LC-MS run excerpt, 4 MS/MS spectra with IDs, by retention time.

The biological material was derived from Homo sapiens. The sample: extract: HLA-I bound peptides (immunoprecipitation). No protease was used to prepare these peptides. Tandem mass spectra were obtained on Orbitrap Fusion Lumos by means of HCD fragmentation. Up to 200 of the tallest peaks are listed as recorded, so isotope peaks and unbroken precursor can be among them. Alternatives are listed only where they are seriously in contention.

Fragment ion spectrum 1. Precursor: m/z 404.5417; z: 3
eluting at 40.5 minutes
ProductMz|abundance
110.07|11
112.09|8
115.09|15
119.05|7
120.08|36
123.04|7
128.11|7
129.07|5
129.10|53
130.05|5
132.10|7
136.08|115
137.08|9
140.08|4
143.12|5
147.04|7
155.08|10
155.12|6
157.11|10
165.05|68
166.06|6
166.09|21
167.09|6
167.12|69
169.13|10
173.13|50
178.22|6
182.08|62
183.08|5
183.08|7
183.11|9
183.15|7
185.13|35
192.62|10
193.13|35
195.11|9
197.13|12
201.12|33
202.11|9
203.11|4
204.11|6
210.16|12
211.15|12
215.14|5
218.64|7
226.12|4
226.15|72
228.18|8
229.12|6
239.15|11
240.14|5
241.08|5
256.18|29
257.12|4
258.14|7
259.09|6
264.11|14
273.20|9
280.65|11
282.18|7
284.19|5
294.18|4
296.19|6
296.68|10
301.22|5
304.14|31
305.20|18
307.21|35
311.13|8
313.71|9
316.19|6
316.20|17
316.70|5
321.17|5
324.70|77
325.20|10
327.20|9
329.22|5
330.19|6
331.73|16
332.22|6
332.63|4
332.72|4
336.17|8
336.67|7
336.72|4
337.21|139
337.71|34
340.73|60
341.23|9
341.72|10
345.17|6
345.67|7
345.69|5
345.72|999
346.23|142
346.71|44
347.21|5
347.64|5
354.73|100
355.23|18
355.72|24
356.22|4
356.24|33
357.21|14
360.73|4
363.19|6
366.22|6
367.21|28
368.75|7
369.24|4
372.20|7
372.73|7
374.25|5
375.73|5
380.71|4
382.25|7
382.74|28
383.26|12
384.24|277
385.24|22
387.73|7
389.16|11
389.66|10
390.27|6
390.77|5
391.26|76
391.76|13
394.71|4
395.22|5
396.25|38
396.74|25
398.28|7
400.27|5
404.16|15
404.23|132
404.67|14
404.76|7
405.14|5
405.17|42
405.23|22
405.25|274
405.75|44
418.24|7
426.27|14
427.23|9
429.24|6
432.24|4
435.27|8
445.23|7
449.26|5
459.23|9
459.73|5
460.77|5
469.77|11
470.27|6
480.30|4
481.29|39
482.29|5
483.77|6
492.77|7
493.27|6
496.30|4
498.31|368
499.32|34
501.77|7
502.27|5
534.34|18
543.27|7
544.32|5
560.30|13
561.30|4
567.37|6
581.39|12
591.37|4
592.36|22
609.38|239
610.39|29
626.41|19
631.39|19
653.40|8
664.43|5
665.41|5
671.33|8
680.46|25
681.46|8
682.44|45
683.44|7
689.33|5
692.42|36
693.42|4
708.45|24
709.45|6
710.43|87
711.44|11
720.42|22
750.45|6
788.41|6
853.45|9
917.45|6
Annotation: 182.08: y1; 304.14: b2; 432.24: b3; 560.30: b4; 280.65: b4(2+); 330.19: b5(2+); 788.41: b6; 394.71: b6(2+); 917.45: b7; 459.23: b7(2+); 240.14: b2-CH4SO; 496.30: b4-CH4SO; 543.27: b4-NH3; 853.45: b7-CH4SO; 112.09: immonium R-NH3; 136.08: immonium Y; 137.08: immonium Y iso1; 183.08: y1 iso1; 459.73: b7(2+) iso1; 561.30: b4 iso1
Proposed peptide: RM[+15.9949]KQVEELY
ID confidence: 0.90

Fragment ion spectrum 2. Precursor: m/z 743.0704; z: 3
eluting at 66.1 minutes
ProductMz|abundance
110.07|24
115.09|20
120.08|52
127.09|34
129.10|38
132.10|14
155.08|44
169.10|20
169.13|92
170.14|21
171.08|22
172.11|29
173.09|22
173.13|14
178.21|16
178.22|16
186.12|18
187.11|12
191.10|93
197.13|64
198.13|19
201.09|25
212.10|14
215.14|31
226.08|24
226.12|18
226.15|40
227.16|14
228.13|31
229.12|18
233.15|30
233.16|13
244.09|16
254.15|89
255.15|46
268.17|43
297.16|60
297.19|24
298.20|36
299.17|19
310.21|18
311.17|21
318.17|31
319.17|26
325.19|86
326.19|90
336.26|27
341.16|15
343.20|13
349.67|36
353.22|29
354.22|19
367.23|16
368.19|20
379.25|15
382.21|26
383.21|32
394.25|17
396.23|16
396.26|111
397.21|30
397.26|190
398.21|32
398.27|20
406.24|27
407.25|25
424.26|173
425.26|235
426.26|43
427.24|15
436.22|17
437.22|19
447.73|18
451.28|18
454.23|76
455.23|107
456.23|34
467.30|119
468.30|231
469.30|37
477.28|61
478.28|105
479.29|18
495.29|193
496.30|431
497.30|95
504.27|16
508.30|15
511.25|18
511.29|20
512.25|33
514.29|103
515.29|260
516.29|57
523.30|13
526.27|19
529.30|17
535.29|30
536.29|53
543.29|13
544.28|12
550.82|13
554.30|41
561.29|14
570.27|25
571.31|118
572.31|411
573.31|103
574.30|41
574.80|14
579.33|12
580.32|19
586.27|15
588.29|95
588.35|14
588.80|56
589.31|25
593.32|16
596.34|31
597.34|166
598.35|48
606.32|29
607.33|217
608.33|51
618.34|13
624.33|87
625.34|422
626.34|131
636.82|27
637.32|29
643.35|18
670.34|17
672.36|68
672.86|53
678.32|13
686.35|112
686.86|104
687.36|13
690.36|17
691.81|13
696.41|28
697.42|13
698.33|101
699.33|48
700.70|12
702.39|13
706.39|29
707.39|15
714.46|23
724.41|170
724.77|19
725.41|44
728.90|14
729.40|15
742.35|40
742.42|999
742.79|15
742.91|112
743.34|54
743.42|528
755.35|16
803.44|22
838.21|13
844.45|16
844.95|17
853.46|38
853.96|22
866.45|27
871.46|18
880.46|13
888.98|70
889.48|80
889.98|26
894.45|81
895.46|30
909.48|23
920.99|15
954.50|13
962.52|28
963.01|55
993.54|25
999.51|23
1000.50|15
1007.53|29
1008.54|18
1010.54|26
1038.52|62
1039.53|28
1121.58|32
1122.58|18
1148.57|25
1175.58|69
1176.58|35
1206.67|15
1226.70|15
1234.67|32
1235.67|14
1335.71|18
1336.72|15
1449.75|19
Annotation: 191.10: y2; 993.54: y9; 570.27: b5; 698.33: b6; 349.67: b6(2+); 894.45: b8; 447.73: b8(2+); 1007.53: b9; 504.27: b9(2+); 1121.58: b10; 561.29: b10(2+); 1234.67: b11; 1335.71: b12; 1449.75: b13; 853.46: b15(2+); 888.98: b16(2+); 962.52: b17(2+); 173.09: y2-H2O; 341.16: b6-NH3(2+); 844.45: b15-H2O(2+); 880.46: b16-NH3(2+); 1010.54: b18-NH3(2+); 1206.67: a11; 120.08: immonium F; 699.33: b6 iso1; 844.95: b15-H2O(2+) iso1; 853.96: b15(2+) iso1; 889.48: b16(2+) iso1; 889.98: b16(2+) iso2; 895.46: b8 iso1; 963.01: b17(2+) iso1; 1008.54: b9 iso1; 1122.58: b10 iso1; 1235.67: b11 iso1; 1336.72: b12 iso1
Proposed peptide: NRGQNQPVLNITNKQAFITA
ID confidence: 0.90

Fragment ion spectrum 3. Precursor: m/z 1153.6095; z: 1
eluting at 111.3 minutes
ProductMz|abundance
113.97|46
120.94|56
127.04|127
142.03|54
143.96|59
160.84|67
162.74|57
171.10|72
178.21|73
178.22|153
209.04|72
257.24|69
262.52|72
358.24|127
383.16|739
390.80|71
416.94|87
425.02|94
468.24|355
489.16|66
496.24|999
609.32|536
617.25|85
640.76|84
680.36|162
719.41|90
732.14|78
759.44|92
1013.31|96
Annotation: 383.16: b4; 496.24: b5; 609.32: b6; 680.36: b7; 468.24: a5
Proposed peptide: [-17.0265]-QGVDLLADAVAV
ID confidence: 0.90

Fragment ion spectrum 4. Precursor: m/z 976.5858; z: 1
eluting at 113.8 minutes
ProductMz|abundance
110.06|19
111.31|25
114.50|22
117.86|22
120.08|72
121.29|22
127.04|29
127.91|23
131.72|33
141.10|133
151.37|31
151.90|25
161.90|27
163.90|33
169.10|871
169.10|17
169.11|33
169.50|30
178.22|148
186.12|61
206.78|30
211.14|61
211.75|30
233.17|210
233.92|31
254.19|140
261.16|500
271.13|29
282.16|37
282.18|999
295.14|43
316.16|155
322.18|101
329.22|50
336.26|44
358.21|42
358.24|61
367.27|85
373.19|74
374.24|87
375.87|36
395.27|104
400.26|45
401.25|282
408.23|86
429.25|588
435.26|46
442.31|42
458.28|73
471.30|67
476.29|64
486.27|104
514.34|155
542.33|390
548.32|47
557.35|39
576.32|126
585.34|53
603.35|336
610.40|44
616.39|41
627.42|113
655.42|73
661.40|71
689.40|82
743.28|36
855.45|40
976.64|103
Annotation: 322.18: y3; 435.26: y4; 603.35: y6; 261.16: b2; 374.24: b3; 471.30: b4; 542.33: b5; 655.42: b6; 233.17: a2; 514.34: a5; 627.42: a6; 282.18: int LPA; 395.27: int LLPA; 429.25: int PAIF; 486.27: int PAIFG; 120.08: immonium F
Proposed peptide: FLLPAIFGV
ID confidence: 0.99